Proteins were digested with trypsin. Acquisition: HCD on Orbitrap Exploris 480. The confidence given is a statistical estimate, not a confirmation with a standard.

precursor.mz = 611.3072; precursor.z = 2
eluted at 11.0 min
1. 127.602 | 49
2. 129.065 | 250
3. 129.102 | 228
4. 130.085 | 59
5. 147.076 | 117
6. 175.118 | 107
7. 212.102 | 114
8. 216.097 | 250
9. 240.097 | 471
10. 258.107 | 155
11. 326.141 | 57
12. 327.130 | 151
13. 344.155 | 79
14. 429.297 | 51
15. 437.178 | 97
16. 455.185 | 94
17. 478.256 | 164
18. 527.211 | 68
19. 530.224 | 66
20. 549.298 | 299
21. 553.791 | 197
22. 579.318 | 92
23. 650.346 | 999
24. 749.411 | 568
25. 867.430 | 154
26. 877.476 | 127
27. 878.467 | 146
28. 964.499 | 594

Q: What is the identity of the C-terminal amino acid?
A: Arginine [R].

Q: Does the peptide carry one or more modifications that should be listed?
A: No, nothing to report.

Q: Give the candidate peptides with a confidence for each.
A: EQSQVTATTTR
Confidence in the match: 99%

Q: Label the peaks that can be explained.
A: 175.118 [y1]; 216.097 [int(QS)]; 240.097 [b2-18]; 258.107 [b2]; 327.130 [b3-18]; 344.155 [int(QSQ)]; 455.185 [b4-18]; 478.256 [y4]; 549.298 [y5]; 650.346 [y6]; 749.411 [y7]; 877.476 [y8]; 964.499 [y9]

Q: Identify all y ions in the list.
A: y1, y4, y5, y6, y7, y8 and y9.

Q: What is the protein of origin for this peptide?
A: Pre-mRNA-splicing factor 8 homolog (prp-8, P34369), residues 2028 to 2038.